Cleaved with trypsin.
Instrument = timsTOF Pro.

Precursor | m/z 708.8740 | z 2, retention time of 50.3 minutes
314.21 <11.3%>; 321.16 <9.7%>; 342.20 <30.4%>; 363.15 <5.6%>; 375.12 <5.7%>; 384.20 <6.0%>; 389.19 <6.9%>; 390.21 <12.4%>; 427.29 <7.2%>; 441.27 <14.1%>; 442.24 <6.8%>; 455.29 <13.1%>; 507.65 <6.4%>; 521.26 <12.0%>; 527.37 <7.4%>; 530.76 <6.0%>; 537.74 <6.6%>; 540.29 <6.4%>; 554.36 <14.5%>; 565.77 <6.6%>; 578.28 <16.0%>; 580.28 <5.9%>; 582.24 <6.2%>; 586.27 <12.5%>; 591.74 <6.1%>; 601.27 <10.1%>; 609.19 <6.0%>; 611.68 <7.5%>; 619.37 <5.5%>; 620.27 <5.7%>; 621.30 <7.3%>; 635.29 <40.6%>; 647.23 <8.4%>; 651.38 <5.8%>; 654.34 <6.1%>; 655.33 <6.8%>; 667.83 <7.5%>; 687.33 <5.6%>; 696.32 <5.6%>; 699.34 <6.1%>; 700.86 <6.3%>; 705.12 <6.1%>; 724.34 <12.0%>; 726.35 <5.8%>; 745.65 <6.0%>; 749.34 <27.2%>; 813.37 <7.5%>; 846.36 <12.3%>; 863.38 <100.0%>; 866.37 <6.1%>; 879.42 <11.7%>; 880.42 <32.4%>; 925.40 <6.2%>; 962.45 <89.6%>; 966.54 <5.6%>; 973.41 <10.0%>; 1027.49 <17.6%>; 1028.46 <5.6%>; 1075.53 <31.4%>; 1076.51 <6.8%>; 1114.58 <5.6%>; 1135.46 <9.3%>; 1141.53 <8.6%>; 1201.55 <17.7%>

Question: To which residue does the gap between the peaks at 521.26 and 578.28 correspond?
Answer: The residue mass of glycine (G) is 57.02, which matches the gap of 57.02.

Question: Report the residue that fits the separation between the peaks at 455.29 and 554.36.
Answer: The gap is 99.07, which matches valine (V), residue mass 99.07.

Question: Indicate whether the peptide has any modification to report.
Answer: No.

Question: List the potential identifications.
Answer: IDILVNNGGMSQR
Assignment confidence: 99%

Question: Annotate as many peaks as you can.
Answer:
314.21 → a3
342.20 → b3
390.21 → y3
427.29 → a4
441.27 → DILV internal
455.29 → b4
521.26 → y4
554.36 → b5
578.28 → y5
635.29 → y6
651.38 → b6-NH3
749.34 → y7
846.36 → y8-NH3
863.38 → y8
962.45 → y9
1075.53 → y10

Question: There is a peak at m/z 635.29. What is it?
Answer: The peak at m/z 635.29 comes from y6, that is, the last 6 residues (GGMSQR), charge 1+.

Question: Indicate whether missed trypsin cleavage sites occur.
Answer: No missed sites.

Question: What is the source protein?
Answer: Dehydrogenase/reductase SDR family member 7 (DHRS7, Q9Y394), residues 132 to 144.